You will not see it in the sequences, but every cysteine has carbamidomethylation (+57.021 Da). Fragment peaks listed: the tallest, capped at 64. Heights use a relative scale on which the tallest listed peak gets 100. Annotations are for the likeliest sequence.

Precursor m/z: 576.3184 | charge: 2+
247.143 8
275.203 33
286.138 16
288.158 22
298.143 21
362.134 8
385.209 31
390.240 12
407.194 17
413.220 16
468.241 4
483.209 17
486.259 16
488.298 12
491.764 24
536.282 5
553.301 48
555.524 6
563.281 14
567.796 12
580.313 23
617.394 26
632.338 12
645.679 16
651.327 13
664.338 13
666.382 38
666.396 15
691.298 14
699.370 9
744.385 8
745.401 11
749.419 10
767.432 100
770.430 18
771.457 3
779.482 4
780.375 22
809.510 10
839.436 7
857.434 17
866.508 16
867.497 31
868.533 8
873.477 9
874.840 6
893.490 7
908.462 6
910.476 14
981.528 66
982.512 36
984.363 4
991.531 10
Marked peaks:
| m/z | ion |
|---|---|
| 275.203 | y2 +KK |
| 390.240 | y3 +D |
| 553.301 | y4 +Y |
| 666.382 | y5 +L |
| 767.432 | y6 +T |
| 866.508 | y7 +V |
| 981.528 | y8 +D |
| 286.138 | b3 +GID |
| 385.209 | b4 +V |
| 486.259 | b5 +T |
| 749.419 | y6-H2O |
| 468.241 | b5-H2O |
| 744.385 | b7-H2O |
| 567.796 | precursor-NH3++ |
| 407.194 | YDK internal |
ID: GIDVTLYDKK, very high, 99%
Mods: none
Share of listed intensity explained: 45%
Bond coverage: 7 of 9
Residues whose order the peaks leave open: G1-I2

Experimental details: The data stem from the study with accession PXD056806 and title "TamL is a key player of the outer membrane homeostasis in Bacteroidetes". Biological source: Flavobacterium johnsoniae. The sample: medium: CYE medium. Protease for the digest: trypsin. The measurements were made on timsTOF Pro.